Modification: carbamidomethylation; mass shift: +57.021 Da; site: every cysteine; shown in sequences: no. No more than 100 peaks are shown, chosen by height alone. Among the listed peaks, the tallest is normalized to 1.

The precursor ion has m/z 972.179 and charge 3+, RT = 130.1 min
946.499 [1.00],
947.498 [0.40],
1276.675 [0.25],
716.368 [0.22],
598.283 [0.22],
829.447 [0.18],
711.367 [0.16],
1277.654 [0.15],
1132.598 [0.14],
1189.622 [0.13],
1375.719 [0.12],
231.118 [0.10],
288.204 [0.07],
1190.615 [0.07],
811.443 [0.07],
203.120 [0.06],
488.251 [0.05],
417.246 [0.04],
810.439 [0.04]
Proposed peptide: VMVESGLLPDGSLQLVSGSVPGLFDELR
Confidence in the match: probable, 90%
Elemental formula: C129H212N32O42S; Calculated mass: 2913.5158 Da; Share of listed intensity explained: 82%; Backbone bonds with an ion: 9 of 27; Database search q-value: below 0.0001; Order not shown by the fragments: V1-M2, V3-L7, P9-L15, V16-S17, S19-V20, P21-D25, L27-R28
Peak identities: 288.204 y2, 417.246 y3, 946.499 y8, 1132.598 y10, 1189.622 y11, 1375.719 y13, 231.118 b2, 716.368 b7, 829.447 b8, 811.443 b8-H2O, 203.120 a2, 598.283 internal PDGSLQ, 947.498 y8 isotope, 1190.615 y11 isotope

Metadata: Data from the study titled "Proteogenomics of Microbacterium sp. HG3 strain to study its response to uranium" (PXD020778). The sample is from Microbacterium sp. enzyme=trypsin. These spectra were measured on Q Exactive HF.